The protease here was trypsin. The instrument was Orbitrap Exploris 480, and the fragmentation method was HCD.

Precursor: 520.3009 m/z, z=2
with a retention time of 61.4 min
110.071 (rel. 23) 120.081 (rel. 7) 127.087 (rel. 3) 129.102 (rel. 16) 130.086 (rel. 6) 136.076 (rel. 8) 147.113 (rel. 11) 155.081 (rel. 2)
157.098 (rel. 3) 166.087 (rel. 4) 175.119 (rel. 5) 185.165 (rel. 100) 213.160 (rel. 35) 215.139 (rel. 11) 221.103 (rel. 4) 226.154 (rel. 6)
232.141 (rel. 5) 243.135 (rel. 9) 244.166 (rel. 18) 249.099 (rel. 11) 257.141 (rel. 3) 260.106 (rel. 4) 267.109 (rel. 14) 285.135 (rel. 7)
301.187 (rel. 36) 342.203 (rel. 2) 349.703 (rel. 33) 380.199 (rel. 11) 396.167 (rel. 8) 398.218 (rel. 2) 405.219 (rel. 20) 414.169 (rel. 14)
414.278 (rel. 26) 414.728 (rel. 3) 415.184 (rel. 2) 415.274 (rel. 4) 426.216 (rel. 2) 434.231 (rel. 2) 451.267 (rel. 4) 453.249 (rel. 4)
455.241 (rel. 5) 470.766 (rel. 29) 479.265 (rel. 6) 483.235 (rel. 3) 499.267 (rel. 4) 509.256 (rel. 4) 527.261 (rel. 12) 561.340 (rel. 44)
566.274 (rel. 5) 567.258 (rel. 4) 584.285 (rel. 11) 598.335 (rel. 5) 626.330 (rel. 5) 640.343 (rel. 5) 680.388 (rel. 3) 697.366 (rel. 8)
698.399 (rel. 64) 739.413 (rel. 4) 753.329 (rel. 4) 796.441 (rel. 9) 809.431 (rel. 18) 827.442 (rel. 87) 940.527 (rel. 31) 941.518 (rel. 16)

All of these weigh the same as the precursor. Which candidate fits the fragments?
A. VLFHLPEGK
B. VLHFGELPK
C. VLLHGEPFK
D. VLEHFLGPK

D: VLEHFLGPK. Matched b and y ions per candidate: 5 for A, 7 for B, 5 for C and 15 for D.

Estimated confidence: firm, 99%
Annotation: y1 147.11, y2 244.17, y3 301.19, y5 561.34, y6 698.40, y6^2+ 349.70, y7 827.44, y8 940.53, y8^2+ 470.77, b2 213.16, b3 342.20, b4 479.27, b5 626.33, b6 739.41, b7 796.44, y1-H2O 129.10, y1-NH3 130.09, y2-H2O 226.15, y7-H2O 809.43, y7-H2O^2+ 405.22, a2 185.17, a4 451.27, a5 598.34, internal GP-CO 127.09, internal GP 155.08, internal LE-CO 215.14, internal LE 243.14, internal EH-H2O 249.10, internal HF-CO 257.14, internal EH 267.11, internal HF 285.14, internal HFL 398.22, internal HFLG 455.24, internal LEHF 527.26, imm(H) 110.07, imm(F) 120.08